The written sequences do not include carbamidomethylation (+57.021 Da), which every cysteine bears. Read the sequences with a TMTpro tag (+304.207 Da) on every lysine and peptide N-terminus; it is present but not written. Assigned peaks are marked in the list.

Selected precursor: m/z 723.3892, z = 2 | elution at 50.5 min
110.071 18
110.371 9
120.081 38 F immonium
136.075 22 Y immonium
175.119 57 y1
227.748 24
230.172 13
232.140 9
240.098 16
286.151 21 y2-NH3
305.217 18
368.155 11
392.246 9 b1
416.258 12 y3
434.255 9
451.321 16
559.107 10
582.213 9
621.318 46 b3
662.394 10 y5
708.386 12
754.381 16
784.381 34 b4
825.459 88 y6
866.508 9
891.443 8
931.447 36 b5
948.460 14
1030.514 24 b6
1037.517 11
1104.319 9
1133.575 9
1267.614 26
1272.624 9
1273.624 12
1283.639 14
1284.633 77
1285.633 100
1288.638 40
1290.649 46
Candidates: {"SNDYFVLQR": "99%"}
Modified residues: only the fixed ones; Molecular formula: C59[13C]7H101N15[15N]2O19; Precursor error: +0.2 ppm; Cleavages seen: 6 of 8; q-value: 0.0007; Protein's organism: Homo sapiens; Observed mass: 1444.764 Da; Stretches of unproven order: N2-D3, L7-Q8

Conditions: Species of origin: Homo sapiens. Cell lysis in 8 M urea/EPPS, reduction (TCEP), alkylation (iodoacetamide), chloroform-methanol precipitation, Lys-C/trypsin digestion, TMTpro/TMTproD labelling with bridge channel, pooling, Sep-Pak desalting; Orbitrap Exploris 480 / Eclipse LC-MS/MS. Sample details: material: cells. Enzyme used for proteolysis: trypsin. MS/MS fragmentation: HCD.